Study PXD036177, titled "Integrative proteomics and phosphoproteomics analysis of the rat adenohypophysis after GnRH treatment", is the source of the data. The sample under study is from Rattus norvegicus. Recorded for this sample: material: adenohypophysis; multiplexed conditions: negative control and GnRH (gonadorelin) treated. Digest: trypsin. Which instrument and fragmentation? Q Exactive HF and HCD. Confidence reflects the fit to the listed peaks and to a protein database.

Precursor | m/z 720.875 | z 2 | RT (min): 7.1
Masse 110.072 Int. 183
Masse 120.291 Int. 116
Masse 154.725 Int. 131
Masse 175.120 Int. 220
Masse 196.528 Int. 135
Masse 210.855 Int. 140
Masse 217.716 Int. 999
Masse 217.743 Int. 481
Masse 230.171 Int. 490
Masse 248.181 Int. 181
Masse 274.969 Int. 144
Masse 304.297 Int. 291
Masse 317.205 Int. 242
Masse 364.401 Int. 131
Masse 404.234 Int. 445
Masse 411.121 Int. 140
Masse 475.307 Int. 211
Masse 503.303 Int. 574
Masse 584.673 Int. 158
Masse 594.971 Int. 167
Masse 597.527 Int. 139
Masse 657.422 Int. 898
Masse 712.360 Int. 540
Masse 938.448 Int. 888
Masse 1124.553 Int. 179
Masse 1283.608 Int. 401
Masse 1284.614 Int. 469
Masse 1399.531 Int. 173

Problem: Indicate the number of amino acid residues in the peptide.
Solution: It has 11 residues.

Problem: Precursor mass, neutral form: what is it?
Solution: 1439.735 Da, found by subtracting 1.00728 from the m/z and multiplying the difference by 2.

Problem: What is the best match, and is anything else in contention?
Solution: [TMT6plex]-SSVPENHAQSR, 98%

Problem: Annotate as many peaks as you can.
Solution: 110.07 (immonium H) | 175.12 (y1) | 230.17 (tag ion) | 317.21 (b1) | 404.23 (b2) | 475.31 (a3) | 503.30 (b3) | 712.36 (y6) | 938.45 (y8) | 1124.55 (y10)

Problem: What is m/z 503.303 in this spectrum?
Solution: m/z 503.303 = b3; the first 3 residues (SSV), charge 1+.

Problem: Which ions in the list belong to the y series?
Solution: y1, y6, y8 and y10.

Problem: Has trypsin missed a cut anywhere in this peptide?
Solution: Missed sites: 0.